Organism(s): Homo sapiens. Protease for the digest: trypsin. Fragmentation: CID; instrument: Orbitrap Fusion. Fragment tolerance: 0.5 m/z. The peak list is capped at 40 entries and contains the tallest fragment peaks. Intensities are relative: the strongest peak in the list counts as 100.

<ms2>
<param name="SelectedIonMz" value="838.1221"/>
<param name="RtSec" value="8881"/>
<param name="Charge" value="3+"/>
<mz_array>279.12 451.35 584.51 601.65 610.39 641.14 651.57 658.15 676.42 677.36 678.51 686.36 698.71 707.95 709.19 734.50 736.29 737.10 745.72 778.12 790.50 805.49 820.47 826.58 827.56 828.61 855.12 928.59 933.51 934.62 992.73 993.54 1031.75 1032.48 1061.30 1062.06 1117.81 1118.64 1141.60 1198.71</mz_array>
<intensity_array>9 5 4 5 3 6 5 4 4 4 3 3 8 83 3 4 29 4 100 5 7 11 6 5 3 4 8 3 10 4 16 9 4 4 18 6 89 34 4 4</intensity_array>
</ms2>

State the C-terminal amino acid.
Y, tyrosine.

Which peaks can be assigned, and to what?
y2 (279.12); y8 (1032.48); y13²⁺ (790.50); b3 (610.39); b5 (820.47); b6 (933.51); b8²⁺ (584.51); b9²⁺ (641.14); b10²⁺ (676.42); b12²⁺ (805.49); b13²⁺ (855.12); b14²⁺ (928.59); b15²⁺ (992.73); b17²⁺ (1117.81); b17³⁺ (745.72); y18³⁺ or b16³⁺ (707.95); b16²⁺ or y18²⁺ (1061.30); b6+i (934.62)

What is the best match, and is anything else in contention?
  (tmtpro)-SFAPILPHLAEEVFQHIPY | 99%

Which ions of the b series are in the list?
b3, b5, b6, b8, b9, b10, b12, b13, b14, b15 and b17.

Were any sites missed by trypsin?
The peptide contains none.